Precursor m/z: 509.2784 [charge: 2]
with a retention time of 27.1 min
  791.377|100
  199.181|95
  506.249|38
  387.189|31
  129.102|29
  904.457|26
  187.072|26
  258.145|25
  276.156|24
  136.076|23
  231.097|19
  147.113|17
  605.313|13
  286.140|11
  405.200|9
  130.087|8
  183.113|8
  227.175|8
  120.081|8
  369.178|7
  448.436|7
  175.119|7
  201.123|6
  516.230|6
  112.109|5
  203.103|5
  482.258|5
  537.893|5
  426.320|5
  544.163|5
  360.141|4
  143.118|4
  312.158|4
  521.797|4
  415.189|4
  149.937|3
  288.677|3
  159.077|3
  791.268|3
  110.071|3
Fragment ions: y1-H2O = 129.10 | y1-NH3 = 130.09 | y1 = 147.11 | int(GE-CO) = 159.08 | int(VT-H2O) = 183.11 | int(GE) = 187.07 | a2 = 199.18 | int(VT) = 201.12 | int(TE-CO) = 203.10 | b2 = 227.18 | int(TE) = 231.10 | y2-H2O = 258.15 | y2 = 276.16 | int(GEV) = 286.14 | int(TEE) = 360.14 | y3-H2O = 387.19 | y3 = 405.20 | y4 = 506.25 | y5 = 605.31 | y7 = 791.38 | y8 = 904.46
Candidates, best first:
- IIGEVTEEK [high]
Modified residues: none | Chemical formula: C44H76N10O17 | Order not shown by the fragments: G3-E4

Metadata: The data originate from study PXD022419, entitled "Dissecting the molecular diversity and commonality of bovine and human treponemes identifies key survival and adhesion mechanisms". Experimental condition: organism: Treponema pedis; material: cell pellet. enzyme=trypsin. Spectra were acquired on Q Exactive.